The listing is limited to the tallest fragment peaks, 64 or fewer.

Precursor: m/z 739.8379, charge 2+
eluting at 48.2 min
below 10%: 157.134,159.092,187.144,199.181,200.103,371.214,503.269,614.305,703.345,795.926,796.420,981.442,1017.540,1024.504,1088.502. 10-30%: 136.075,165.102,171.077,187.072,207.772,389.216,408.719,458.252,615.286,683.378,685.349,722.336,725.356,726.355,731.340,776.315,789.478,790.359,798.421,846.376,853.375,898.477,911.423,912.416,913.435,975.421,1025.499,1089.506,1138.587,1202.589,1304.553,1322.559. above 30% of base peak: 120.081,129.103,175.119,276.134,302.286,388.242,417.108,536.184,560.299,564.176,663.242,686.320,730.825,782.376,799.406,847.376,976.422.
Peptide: C(+39.99)SEGFVLAEDGRR (confidence 70%); or something unlisted (confidence 30%)
Precursor neutral mass: 1477.661 Da
What each peak is: {"417.11": "b_4", "564.18": "b_5", "120.08": "imm(F)", "388.24": "y_3", "560.30": "y_10^2", "663.24": "b_6", "175.12": "y_1", "847.38": "b_8", "686.32": "y_6-NH3", "799.41": "y_7-NH3", "730.83": "parent-H2O^2", "976.42": "b_9", "536.18": "a_5", "898.48": "y_8-NH3", "685.35": "y_6-H2O", "798.42": "y_7-H2O", "1304.55": "b_12", "615.29": "y_5-NH3", "408.72": "y_7^2", "187.07": "internal-EG", "458.25": "y_8^2", "776.32": "b_7", "614.31": "y_5-H2O", "703.35": "y_6", "371.21": "y_3-NH3", "503.27": "y_4"}

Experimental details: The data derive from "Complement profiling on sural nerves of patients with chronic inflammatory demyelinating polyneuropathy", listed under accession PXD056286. Taxonomy: Homo sapiens. Sample details: material: sural nerve. enzyme=trypsin. Which instrument and fragmentation? Q Exactive HF and HCD.